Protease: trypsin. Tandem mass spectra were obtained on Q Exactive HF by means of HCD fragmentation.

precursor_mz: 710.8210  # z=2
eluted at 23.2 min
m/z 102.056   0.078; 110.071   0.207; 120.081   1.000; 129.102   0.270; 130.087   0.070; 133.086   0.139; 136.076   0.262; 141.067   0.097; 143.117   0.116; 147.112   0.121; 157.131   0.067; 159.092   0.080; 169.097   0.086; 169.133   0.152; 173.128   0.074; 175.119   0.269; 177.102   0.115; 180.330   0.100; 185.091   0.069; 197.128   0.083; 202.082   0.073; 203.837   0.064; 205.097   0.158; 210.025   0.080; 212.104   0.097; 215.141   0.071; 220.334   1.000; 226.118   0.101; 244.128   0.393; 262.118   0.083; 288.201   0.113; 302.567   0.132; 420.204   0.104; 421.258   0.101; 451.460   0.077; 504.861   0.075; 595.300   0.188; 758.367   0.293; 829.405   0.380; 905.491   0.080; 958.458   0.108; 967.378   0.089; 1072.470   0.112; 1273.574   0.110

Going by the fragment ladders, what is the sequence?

The precursor is at m/z 710.8210, its charge is 2+, and its neutral mass is 1419.627 Da.

y ladder, read from the C-terminal end, beginning with water plus a proton (19.018):
y1 175.119: +156.101 = R
y3 421.258: +246.139 = a gap, perhaps F + V
y 595.300: +174.042 = an open gap
y 758.367: +163.067 = Y
y 829.405: +71.038 = A
y 958.458: +129.053 = E
y 1273.574: +315.116 = a gap, perhaps E + W
Whole peptide (MH+) minus the last y ion: 147.06 = F

Here is the b series, read from the N-terminus and starting from a proton (1.007):
b2 205.097: +204.090 = a gap, perhaps F + G
b3 262.118: +57.021 = G

Joining the ladders at b 205.097 and y 1273.574: 57.03 = G
Joining the ladders at b 262.118 and y 958.458: 201.07 = a gap, perhaps N + S

These singly charged ions give only part of the sequence: FGG{201.07}EAY{174.042}{246.139}R.

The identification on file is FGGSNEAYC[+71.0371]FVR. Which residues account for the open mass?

201.07 = SN (calculated 201.075)
174.042 = C[+71.0371] (calculated 174.046)
246.139 = FV (calculated 246.137)
The whole peptide comes to 1419.624 Da, against 1419.627 measured.

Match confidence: high
Ion assignments:
| m/z | ion |
|---|---|
| 102.056 | E immonium |
| 120.081 | F immonium |
| 136.076 | Y immonium |
| 175.119 | y1 |
| 177.102 | a2 |
| 202.082 | internal SN |
| 205.097 | b2 |
| 262.118 | b3 |
| 421.258 | y3 |
| 595.300 | y4 |
| 758.367 | y5 |
| 829.405 | y6 |
| 958.458 | y7 |
| 1072.470 | y8 |
| 1273.574 | y11 |